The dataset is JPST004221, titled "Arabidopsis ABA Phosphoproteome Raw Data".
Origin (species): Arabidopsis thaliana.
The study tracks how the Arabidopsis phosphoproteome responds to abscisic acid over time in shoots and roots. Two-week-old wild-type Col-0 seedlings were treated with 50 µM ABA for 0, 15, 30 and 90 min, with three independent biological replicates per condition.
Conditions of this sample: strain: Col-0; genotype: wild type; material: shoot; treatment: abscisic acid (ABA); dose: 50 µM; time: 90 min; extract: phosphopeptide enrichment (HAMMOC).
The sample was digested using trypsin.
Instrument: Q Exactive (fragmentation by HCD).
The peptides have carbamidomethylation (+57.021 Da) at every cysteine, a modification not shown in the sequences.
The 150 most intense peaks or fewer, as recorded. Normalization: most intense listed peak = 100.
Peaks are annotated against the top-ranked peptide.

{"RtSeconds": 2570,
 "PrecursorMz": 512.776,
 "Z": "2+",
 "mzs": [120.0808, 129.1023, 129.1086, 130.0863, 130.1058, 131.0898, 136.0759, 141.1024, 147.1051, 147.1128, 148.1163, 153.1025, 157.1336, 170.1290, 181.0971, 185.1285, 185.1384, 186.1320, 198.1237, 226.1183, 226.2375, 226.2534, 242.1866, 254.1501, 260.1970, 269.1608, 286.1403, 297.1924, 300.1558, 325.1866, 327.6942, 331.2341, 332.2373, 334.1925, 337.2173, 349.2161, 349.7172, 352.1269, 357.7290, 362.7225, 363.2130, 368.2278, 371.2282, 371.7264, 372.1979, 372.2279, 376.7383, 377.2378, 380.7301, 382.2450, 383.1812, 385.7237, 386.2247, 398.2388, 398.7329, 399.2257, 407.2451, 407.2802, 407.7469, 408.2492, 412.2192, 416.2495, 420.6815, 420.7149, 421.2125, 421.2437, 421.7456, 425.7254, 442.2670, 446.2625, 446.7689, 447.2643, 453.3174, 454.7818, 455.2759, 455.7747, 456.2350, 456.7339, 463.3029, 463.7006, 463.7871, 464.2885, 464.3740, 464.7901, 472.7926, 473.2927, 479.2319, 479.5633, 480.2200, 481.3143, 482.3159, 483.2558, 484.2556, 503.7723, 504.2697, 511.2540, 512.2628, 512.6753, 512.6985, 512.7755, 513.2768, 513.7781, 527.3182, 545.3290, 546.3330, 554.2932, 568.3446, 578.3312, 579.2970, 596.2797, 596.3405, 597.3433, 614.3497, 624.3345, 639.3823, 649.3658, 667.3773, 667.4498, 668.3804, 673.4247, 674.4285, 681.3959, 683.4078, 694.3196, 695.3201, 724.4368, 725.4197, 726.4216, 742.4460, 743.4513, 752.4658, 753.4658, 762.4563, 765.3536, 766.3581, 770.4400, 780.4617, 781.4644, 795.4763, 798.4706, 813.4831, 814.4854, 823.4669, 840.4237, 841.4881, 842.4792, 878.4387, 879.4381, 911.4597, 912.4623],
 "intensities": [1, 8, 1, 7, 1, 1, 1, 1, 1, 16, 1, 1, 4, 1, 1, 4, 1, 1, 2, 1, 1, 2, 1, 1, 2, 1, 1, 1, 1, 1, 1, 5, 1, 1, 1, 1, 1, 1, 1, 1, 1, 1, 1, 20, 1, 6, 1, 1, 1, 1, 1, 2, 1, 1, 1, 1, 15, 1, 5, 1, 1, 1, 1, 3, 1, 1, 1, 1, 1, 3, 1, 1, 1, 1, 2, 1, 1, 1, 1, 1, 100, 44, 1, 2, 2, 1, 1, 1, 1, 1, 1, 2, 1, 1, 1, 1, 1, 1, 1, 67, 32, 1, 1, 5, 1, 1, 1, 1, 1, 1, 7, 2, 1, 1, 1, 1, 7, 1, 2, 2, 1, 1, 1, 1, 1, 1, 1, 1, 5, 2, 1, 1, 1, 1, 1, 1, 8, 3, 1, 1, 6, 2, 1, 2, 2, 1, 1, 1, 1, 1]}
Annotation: y1 +K (147.1128), y2 +I (260.1970), y3 +A (331.2341), y4 +D (446.2625), y5 +V (545.3290), y6 +K (673.4247), y6 2+ (337.2173), y7 +S(ph) (840.4237), y7 2+ (420.7149), y8 +A (911.4597), y8 2+ (456.2350), b2 +LA (185.1285), b3 +S(ph) (352.1269), b4 +K (480.2200), b6 +VD (694.3196), b7 +A (765.3536), b7 2+ (383.1812), b8 +I (878.4387), y1-H2O (129.1023), y1-NH3 (130.0863), y2-H2O (242.1866), y5-H2O (527.3182), y7-H3PO4 (742.4460), y7-H3PO4 2+ (371.7264), y8-H3PO4 (813.4831), y8-H3PO4 2+ (407.2451), b3-H3PO4 (254.1501), b4-H3PO4 (382.2450), b5-H3PO4 (481.3143), b6-H3PO4 (596.3405), b7-H3PO4 (667.3773), b7-H3PO4 2+ (334.1925), b8-H3PO4 (780.4617), a2 (157.1336), p-H3PO4 2+ (463.7871), p-H2O 2+ (503.7723), p 2+ (512.7755), int. VDA (286.1403), int. DAI (300.1558), int. VDAI (399.2257), y1-H2O iso1 (130.1058), y1-NH3 iso1 (131.0898), y1 iso1 (148.1163), b2 iso1 (186.1320), y3 iso1 (332.2373), y7-H3PO4 2+ iso1 (372.2279), y8-H3PO4 2+ iso1 (407.7469), y8-H3PO4 2+ iso2 (408.2492), y7 2+ iso1 (421.2125), y4 iso1 (447.2643), y8 2+ iso1 (456.7339), p-H3PO4 2+ iso1 (464.2885), p-H3PO4 2+ iso2 (464.7901), b5-H3PO4 iso1 (482.3159), p-H2O 2+ iso1 (504.2697), p 2+ iso1 (513.2768), p 2+ iso2 (513.7781), y5 iso1 (546.3330), b6-H3PO4 iso1 (597.3433), b7-H3PO4 iso1 (668.3804), y6 iso1 (674.4285), b6 iso1 (695.3201), y7-H3PO4 iso1 (743.4513), b7 iso1 (766.3581), b8-H3PO4 iso1 (781.4644), y8-H3PO4 iso1 (814.4854), b8 iso1 (879.4381), y8 iso1 (912.4623)
Matches: {"LAS(ph)KVDAIK": 0.99}
PTMs: phosphorylation on S3
Formula: C42H78N11O16P
Calculated monoisotopic mass: 1023.5366 Da
Cleavages seen: 8 of 8
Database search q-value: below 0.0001